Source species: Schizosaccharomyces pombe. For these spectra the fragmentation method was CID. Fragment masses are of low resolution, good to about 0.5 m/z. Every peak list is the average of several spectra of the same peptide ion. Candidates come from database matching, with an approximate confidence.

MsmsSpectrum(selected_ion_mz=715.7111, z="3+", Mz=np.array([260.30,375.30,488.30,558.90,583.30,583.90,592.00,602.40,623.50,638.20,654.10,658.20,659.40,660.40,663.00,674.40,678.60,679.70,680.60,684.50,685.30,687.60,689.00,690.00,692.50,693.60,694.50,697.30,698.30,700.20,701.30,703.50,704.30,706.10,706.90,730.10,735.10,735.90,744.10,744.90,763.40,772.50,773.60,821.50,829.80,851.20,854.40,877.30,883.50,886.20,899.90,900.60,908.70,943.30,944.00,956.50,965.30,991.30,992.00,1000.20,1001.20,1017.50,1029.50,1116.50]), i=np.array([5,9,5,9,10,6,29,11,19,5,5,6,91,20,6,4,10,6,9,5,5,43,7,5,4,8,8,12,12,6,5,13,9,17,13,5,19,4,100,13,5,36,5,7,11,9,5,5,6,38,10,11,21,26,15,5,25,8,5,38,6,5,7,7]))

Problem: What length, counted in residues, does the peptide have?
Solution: 19 amino acid residues.

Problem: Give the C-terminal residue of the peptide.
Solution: Lysine, symbol K.

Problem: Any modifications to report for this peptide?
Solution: Modifications to report: none.

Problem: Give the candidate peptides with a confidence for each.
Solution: TDIDGRPVYVEQLGNIDLK (confidence 99%)

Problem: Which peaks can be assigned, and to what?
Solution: 260.30 -> y2, 375.30 -> y3, 488.30 -> y4, 602.40 -> y5, 659.40 -> y6, 772.50 -> y7, 900.60 -> y8, 1029.50 -> y9, 851.20 -> y15++, 908.70 -> y16++, 965.30 -> y17++, 854.40 -> b8, 1017.50 -> b9, 1116.50 -> b10, 558.90 -> b10++, 623.50 -> b11++, 687.60 -> b12++, 744.10 -> b13++, 829.80 -> b15++, 886.20 -> b16++, 1000.20 -> b18++, 883.50 -> y8-NH3, 678.60 -> b12-H2O++, 735.10 -> b13-H2O++, 660.40 -> y6 iso1, 773.60 -> y7 iso1

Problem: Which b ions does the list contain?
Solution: b8, b9, b10, b11, b12, b13, b15, b16 and b18.

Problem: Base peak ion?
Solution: That's b13++ at m/z 744.10, in other words the first 13 residues (TDIDGRPVYVEQL), charge 2+.

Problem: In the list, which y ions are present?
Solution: y2, y3, y4, y5, y6, y7, y8, y9, y15, y16 and y17.